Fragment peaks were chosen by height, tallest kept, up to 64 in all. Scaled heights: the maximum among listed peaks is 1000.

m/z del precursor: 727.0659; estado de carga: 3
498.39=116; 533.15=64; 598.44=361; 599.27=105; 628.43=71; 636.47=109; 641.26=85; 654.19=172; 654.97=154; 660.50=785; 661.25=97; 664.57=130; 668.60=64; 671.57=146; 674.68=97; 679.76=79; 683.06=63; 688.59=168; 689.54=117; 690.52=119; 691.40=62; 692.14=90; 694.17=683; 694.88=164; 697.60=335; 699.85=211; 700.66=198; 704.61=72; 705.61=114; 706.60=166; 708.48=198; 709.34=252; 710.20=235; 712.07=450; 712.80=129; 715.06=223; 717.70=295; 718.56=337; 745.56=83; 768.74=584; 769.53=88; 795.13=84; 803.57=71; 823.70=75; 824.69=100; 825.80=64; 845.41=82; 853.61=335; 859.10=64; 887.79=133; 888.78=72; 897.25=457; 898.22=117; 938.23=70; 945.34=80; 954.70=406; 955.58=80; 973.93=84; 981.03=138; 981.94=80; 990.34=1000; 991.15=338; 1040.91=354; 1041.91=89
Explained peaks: no ion series assigned
ID: no peptide assigned

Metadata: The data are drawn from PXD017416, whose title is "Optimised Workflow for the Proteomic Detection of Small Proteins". The material is from Bacillus subtilis subsp. subtilis str. 168. Recorded for this sample: strain: 168 trp+; material: cells (intracellular proteins); extract: Lys-C digest; method: LTQ Orbitrap Elite, CID. The method of fragmentation was CID. Low-resolution MS/MS; allow 0.5 m/z on fragment masses.